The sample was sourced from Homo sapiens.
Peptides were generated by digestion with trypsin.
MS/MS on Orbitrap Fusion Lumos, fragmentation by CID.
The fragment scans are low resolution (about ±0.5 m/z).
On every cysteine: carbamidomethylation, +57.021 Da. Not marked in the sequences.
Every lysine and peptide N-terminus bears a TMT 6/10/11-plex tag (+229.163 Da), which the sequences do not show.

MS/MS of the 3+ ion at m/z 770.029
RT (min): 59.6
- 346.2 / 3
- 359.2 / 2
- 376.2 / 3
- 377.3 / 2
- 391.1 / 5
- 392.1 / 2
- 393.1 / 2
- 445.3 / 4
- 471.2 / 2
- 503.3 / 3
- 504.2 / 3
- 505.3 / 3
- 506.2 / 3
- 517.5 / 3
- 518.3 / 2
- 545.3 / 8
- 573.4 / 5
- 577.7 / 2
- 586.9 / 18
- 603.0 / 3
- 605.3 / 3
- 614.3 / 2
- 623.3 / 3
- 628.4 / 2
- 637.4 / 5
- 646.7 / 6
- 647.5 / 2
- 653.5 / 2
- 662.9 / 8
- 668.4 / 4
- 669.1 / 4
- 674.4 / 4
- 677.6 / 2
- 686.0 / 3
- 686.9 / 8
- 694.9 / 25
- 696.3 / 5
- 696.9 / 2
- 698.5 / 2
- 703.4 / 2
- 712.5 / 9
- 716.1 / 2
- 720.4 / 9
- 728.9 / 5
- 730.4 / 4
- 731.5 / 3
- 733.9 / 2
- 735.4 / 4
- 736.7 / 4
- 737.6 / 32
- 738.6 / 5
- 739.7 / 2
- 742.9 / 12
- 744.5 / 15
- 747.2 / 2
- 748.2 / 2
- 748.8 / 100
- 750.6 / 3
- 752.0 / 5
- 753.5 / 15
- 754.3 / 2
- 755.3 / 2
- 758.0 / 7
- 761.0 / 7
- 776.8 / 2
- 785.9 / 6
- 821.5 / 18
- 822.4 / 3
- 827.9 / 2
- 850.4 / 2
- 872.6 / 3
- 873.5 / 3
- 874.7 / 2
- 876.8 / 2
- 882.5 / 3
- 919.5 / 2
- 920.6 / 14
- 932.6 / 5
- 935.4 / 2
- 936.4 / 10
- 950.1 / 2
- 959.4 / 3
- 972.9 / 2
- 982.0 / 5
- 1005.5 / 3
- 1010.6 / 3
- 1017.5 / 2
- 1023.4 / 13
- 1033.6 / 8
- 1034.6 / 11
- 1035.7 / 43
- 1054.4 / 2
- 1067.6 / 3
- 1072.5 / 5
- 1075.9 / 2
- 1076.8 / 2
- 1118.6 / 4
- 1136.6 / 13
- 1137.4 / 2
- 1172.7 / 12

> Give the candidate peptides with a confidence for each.
#1 EADEM[Oxidation]DSIHDVTFQVGNR | 99%

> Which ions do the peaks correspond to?
y3: 346.2
y4: 445.3
b3: 545.3
y5: 573.4
y10++: 586.9
b9++: 637.4
b4: 674.4
y12++: 686.9
b10++: 694.9
y6: 720.4
y13++ or b11++: 744.5
y7: 821.5
y7 isotope: 822.4
y15++: 882.5
y8: 920.6
b14++: 932.6
b6: 936.4
b15++: 982.0
b7-H2O: 1005.5
b16++: 1010.6
b7: 1023.4
y9: 1035.7
b17++: 1067.6
b8-H2O: 1118.6
b8: 1136.6
b8 isotope: 1137.4
y10: 1172.7

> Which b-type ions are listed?
b3, b4, b6, b7, b8, b9, b10, b14, b15, b16 and b17.

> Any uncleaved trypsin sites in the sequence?
There are none.